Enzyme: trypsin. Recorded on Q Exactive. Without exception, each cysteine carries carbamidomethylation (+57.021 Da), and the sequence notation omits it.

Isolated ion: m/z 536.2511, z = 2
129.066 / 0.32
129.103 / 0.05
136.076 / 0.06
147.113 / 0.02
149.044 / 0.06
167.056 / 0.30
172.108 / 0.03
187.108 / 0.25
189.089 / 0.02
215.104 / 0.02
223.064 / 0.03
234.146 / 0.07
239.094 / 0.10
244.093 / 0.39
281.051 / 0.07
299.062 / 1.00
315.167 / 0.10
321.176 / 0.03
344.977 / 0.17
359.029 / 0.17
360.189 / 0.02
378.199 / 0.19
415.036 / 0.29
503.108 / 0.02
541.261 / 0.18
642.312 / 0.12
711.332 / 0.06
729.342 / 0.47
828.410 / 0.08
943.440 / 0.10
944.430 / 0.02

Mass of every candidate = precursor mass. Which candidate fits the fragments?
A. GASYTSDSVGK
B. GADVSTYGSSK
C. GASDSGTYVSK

B, that is, GADVSTYGSSK.

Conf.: high, 99%
Fragment matches:
b2: 129.07
y1-H2O: 129.10
imm(Y): 136.08
y1: 147.11
VS internal: 187.11
ST internal: 189.09
DV internal: 215.10
y2: 234.15
b3: 244.09
y3: 321.18
y4-H2O: 360.19
y4: 378.20
y5: 541.26
y6: 642.31
y7-H2O: 711.33
y7: 729.34
y8: 828.41
y9: 943.44